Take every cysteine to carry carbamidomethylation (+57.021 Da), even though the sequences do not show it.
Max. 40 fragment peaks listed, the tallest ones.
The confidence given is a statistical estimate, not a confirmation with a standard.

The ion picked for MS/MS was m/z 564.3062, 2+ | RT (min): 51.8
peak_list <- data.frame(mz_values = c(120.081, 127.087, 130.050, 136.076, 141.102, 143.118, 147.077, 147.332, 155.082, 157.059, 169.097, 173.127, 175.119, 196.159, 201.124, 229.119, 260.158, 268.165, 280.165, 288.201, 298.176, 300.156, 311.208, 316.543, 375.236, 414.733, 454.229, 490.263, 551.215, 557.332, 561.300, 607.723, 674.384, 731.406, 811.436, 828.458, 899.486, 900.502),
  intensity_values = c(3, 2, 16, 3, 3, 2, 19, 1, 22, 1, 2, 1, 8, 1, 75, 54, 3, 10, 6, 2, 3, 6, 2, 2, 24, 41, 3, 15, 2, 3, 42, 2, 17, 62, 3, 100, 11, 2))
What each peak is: 127.087 (PG-CO internal), 141.102 (AP-CO internal), 155.082 (PG internal), 169.097 (AP internal), 175.119 (y1), 201.124 (a2), 229.119 (b2), 268.165 (PGI internal), 288.201 (y2), 300.156 (b3), 375.236 (y3), 414.733 (y8²⁺), 454.229 (b5), 490.263 (y4), 561.300 (y5), 674.384 (y6), 731.406 (y7), 811.436 (y8-NH3), 828.458 (y8)
Top hit: DLAPGIADSLR
Probability: 99%
PTMs: none
Elemental formula: C48H82N14O17
Theoretical neutral mass: 1126.5982 Da
Mass error: -0.3 ppm
Intensity explained: 85%
Protein: DNA-directed RNA polymerase I subunit RPA2 (POLR1B, Q9H9Y6)
Organism: Homo sapiens

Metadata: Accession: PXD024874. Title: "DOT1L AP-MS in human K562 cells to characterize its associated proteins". Organism: Homo sapiens. The sample: strain: K562; material: nuclear extract; extract: co-immunoprecipitation. Cleaved with trypsin. What were the spectra measured on? Q Exactive.